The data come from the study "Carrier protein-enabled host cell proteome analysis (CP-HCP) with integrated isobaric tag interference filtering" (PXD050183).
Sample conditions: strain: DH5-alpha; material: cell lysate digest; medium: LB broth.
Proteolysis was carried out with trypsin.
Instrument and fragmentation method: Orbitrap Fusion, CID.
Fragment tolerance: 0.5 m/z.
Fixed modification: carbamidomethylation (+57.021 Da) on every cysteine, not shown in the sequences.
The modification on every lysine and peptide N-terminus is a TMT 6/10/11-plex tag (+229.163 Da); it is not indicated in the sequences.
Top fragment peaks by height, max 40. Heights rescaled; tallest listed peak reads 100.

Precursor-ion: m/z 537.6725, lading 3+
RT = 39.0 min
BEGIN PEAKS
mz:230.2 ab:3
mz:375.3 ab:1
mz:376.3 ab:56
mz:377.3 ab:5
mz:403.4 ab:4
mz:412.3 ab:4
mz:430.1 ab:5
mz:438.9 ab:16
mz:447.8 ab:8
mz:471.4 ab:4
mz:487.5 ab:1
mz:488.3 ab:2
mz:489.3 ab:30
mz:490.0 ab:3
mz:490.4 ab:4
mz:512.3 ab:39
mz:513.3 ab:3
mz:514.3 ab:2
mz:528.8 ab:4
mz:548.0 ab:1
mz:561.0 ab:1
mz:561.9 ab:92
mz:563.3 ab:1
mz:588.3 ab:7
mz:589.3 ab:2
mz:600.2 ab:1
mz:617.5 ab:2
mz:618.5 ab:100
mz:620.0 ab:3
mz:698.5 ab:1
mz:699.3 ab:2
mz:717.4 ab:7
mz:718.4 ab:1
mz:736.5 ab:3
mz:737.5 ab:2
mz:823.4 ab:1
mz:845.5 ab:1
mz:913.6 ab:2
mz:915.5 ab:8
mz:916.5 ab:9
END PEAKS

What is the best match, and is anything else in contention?
APPQISAEVLK [99%]

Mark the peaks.
618.5 b10²⁺ | 561.9 b9²⁺ | 376.3 y1 | 512.3 b8²⁺ | 489.3 y2 | 447.8 b7²⁺ | 588.3 y3 | 717.4 y4 | 377.3 y1 M+1 | 412.3 b6²⁺ | 403.4 b6-H2O²⁺ | 736.5 b5 | 699.3 y4-H2O | 589.3 y3 M+1 | 737.5 b5 M+1 | 823.4 b6